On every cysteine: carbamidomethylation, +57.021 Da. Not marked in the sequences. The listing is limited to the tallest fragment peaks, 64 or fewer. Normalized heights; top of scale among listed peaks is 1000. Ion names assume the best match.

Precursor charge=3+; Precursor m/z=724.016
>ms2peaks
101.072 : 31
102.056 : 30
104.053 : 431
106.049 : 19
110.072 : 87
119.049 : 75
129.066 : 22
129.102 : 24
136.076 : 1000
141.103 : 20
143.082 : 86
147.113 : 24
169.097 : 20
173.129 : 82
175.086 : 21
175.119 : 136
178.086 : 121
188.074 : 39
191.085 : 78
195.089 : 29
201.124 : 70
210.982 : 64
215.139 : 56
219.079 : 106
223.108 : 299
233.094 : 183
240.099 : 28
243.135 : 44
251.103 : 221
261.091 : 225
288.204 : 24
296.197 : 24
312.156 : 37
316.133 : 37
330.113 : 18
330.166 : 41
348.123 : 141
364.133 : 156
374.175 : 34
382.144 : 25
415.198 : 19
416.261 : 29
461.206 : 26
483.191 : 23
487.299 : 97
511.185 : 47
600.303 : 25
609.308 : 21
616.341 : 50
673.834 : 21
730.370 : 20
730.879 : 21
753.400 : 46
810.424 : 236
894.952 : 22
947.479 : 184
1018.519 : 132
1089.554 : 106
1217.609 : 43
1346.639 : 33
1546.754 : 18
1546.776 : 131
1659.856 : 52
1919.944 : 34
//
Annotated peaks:
101.07,imm Q
102.06,imm E
104.05,imm M
110.07,imm H
136.08,imm Y
143.08,internal AA
173.13,internal IS-CO
175.12,y1
191.09,internal SM-CO
195.09,internal HG
201.12,internal IS
215.14,internal EI-CO
219.08,internal SM
223.11,a2
233.09,b2-H2O
243.14,internal EI
251.10,b2
261.09,internal ME
288.20,y2
312.16,internal EIS-H2O
330.11,internal SME-H2O
330.17,internal EIS
348.12,internal SME
364.13,b3-H2O
374.18,internal MEI
382.14,b3
416.26,y3
461.21,internal SMEI
483.19,a4
487.30,y4
511.19,b4
600.30,y11-H2O^2
609.31,y11^2
616.34,y5
673.83,y12^2
730.37,y13^2
730.88,y13^2 M+1
753.40,y6
810.42,y7
894.95,y16^2
947.48,y8
1018.52,y9
1089.55,y10
1217.61,y11
1546.78,y14
1659.86,y15
1919.94,y17
Sequences that fit:
- YSMEISLEQAAHGHEAQIR - very high, 99%
PTMs: none
Explained intensity: 89%
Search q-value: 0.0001
Organism: Cupriavidus necator
Measured neutral mass: 2169.026 Da
Order taken from the database: Y1-S2

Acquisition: Origin (species): Cupriavidus necator H16. Proteolysis: trypsin. What were the spectra measured on? Q Exactive HF. These are deconvoluted peaks, so an ion of higher charge, the precursor included, can appear at its 1+ m/z.